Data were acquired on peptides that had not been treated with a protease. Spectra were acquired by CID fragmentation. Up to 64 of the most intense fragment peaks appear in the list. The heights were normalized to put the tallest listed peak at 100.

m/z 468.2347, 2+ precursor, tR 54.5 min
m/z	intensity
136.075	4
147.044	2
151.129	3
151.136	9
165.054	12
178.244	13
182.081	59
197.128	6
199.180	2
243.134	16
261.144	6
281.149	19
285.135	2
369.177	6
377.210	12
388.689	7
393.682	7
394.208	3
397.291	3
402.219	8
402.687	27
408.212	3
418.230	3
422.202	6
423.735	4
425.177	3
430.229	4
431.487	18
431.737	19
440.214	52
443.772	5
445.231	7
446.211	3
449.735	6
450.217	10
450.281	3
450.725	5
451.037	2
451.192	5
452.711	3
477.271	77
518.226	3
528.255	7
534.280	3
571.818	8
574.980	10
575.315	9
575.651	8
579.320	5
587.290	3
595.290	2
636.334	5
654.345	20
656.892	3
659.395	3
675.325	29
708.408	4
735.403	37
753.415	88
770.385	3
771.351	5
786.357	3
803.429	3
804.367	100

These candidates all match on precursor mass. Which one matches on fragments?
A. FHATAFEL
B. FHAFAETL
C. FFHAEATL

Select A (FHATAFEL).

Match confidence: 95%
Labelled peaks: 243.134 y2-H2O, 261.144 y2, 285.135 b2, 393.682 b7-H2O++, 402.687 b7++, 408.212 y3, 528.255 b5, 675.325 b6, 770.385 y7-H2O, 786.357 b7-H2O, 804.367 b7